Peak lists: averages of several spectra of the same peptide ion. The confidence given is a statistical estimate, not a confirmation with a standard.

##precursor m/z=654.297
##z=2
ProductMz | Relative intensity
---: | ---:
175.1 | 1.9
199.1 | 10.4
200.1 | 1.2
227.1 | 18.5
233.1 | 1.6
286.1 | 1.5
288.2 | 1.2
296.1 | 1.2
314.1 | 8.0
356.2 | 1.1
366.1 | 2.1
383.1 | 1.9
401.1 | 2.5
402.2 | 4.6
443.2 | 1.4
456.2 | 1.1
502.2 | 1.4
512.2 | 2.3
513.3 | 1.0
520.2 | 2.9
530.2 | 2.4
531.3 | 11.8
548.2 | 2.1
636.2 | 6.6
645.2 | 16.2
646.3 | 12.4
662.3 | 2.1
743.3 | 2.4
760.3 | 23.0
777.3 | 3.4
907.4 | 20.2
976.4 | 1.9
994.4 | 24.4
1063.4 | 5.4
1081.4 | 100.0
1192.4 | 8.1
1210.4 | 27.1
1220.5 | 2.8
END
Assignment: PESSFNDENLR
ID confidence: 99%
Other contenders: none
PTMs: none; Chemical formula: C54H82N16O22; Theoretical neutral mass: 1306.5790 Da; Residues the ladder does not order: none
Annotation:
175.1 y1+
199.1 a2+
227.1 b2+
286.1 a3+
288.2 y2+
296.1 b3-H2O+
314.1 b3+
383.1 b4-H2O+
401.1 b4+
402.2 y3+
520.2 a5+
530.2 b5-H2O+
531.3 y4+
548.2 b5+
646.3 y5+
662.3 b6+
743.3 y6-NH3+
760.3 y6+
777.3 b7+
907.4 y7+
994.4 y8+
1063.4 y9-H2O+
1081.4 y9+
1192.4 y10-H2O+
1210.4 y10+

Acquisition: Sample from Rattus norvegicus. Fragment ions were generated by CID. The fragment scans are low resolution (about ±0.5 m/z).